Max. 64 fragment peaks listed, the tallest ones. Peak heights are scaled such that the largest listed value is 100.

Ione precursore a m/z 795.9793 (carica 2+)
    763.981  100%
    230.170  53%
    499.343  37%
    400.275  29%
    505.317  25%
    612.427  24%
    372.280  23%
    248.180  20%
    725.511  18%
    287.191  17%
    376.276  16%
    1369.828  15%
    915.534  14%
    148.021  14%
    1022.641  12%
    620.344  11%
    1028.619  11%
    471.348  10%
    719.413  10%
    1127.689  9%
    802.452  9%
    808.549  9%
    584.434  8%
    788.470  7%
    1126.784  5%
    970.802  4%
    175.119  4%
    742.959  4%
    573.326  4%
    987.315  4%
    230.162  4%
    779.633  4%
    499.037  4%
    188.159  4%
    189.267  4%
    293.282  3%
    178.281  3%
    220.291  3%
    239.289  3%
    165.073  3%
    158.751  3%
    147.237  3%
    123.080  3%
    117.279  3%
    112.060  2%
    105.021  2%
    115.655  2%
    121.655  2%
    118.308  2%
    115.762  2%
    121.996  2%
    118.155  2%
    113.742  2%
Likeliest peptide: [+229.1629]-GIVILM[+15.9949]VDEK[+229.1629], very high
PTMs: a TMT 6/10/11-plex tag on the N-terminus, oxidation on M6 and a TMT 6/10/11-plex tag on K10; Precursor mass error: -1.7 ppm; Matched intensity: 75%; Bond coverage: 9 of 9
Identified fragments: [(763.981, "precursor-CH4SO++"), (230.170, "intact tag"), (499.343, "b3+"), (400.275, "b2+"), (505.317, "y2+"), (612.427, "b4+"), (372.280, "a2+"), (725.511, "b5+"), (287.191, "b1+"), (376.276, "y1+"), (915.534, "y6-CH4SO+"), (1022.641, "b8-CH4SO+"), (620.344, "y3+"), (1028.619, "y7-CH4SO+"), (471.348, "a3+"), (719.413, "y4+"), (1127.689, "y8-CH4SO+"), (802.452, "y5-CH4SO+"), (808.549, "b6-CH4SO+"), (584.434, "a4+")]

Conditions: The sample under study is from Mus musculus. Experimental condition: strain: C57BL/6J; genotype: wild type. The digesting enzyme was trypsin. Mass spectrometer: Orbitrap Fusion Lumos.